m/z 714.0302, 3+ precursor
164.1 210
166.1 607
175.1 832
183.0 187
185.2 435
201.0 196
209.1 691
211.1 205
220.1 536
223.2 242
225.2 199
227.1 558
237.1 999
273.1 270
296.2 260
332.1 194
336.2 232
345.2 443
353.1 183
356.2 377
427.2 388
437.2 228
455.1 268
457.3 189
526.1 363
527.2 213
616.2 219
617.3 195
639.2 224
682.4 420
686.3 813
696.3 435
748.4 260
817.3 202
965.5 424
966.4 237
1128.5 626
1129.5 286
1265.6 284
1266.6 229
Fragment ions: [(175.1, "y(1) +R"), (345.2, "y(3) +GI"), (965.5, "y(9)"), (1128.5, "y(10) +Y"), (1265.6, "y(11) +H"), (237.1, "b(2) +VH"), (336.2, "b(3) +V"), (457.3, "y(4)-NH3"), (209.1, "a(2)"), (966.4, "y(9) isotope"), (1129.5, "y(10) isotope"), (1266.6, "y(11) isotope")]
Candidate peptides: {"VHVMSHALHYGTSVFEGIR": "strong"}
Calculated mass: 2139.0684 Da
Bonds covered: 7 of 18
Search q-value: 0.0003
Protein match: Branched-chain-amino-acid aminotransferase (ilvE, P0AB82)
Position in protein: 23-41
Protein's organism: Escherichia coli

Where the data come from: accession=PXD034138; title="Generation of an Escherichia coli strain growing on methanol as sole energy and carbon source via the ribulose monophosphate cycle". Sampled organism(s): Escherichia coli. The study compares the proteome of an ancestral methanol-dependent Escherichia coli strain (BW25113 ΔfrmA ΔtpiA expressing mdh, hps and phi) grown on methanol plus pyruvate with that of an evolved synthetic methylotroph grown on methanol alone. Five biological replicate cultures per strain were harvested at mid-exponential phase and analysed by label-free proteomics. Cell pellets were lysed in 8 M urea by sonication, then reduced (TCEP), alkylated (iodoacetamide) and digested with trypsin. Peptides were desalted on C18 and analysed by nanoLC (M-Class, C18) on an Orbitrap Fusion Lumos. Experimental condition: material: cells. Protein digestion was performed with trypsin. MS/MS acquired on Orbitrap Fusion Lumos. Fragment masses are of low resolution, good to about 0.5 m/z.